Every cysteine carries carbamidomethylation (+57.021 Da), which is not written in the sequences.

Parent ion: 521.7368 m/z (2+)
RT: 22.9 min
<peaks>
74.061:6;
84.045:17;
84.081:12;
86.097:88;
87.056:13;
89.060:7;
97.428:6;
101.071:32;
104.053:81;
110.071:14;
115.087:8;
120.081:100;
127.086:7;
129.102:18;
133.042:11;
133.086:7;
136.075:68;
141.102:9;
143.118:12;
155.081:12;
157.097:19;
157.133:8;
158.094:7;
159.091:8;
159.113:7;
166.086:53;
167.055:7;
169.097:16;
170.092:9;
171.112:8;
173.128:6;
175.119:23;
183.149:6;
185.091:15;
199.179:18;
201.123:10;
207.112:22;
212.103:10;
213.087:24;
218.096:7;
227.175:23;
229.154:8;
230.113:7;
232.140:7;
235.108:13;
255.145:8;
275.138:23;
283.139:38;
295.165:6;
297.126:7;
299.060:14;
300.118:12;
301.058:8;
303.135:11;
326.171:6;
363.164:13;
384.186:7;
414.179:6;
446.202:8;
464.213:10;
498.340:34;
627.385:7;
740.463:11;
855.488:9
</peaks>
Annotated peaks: Imm-T at 74.061 | Imm-Q-NH3 at 84.045 | Imm-N at 87.056 | Imm-Q at 101.071 | Imm-M at 104.053 | Imm-F at 120.081 | Imm-Y at 136.075 | y1 at 166.086 | a2 at 207.112 | b2 at 235.108 | int PAN at 283.139 | y2 at 297.126 | b3 at 363.164 | int TPAN at 384.186 | int PANM at 414.179 | b4-H2O at 446.202 | b4 at 464.213
Match: YAQTPANMF, moderate, 70% or anything else, very weak, 30%
Precursor neutral mass: 1041.459 Da

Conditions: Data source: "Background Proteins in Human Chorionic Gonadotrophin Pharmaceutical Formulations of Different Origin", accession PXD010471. This one is from Homo sapiens. Peptides were generated by digestion with trypsin. Recorded with HCD fragmentation (instrument: Q Exactive).